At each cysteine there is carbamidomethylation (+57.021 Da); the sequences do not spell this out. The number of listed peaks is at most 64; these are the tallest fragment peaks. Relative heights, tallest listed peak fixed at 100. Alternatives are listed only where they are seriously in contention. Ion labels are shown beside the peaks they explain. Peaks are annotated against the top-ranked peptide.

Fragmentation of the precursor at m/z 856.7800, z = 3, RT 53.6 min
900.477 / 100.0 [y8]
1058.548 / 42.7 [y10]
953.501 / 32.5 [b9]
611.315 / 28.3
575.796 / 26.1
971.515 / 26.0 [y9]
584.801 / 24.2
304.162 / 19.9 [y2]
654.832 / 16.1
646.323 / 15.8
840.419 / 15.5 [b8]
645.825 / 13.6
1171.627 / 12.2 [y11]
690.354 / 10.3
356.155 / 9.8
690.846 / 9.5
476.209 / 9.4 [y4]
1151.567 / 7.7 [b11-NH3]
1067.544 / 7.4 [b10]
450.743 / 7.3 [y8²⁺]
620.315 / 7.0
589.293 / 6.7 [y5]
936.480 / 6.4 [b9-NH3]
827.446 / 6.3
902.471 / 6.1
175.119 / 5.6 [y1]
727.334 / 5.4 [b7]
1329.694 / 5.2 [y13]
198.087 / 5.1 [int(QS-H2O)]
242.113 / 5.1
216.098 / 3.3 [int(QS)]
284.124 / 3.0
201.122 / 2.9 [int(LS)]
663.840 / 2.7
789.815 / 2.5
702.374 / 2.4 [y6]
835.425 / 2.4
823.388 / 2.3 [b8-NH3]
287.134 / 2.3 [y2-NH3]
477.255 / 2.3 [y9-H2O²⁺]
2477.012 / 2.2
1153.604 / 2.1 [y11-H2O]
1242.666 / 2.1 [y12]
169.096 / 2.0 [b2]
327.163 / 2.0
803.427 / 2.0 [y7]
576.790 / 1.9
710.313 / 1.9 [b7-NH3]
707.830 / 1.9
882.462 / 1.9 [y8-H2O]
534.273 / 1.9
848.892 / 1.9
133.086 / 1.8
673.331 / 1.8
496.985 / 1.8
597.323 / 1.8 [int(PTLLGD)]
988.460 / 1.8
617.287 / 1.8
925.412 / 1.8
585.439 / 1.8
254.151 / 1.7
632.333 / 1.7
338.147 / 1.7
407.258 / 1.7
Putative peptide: APTQSNQLINTASALSAPTLLGDER, probability 99%
Modifications: none
Elemental formula: C108H182N32O40
Theoretical neutral mass: 2567.3191 Da
Precursor error: -0.4 ppm
Matched intensity: 61%
Backbone bonds with an ion: 17 of 24
Order not shown by the fragments: A1-P2, T3-Q7, T11-A12, G22-D23

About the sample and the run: Origin (species): Homo sapiens. For these spectra the fragmentation method was HCD.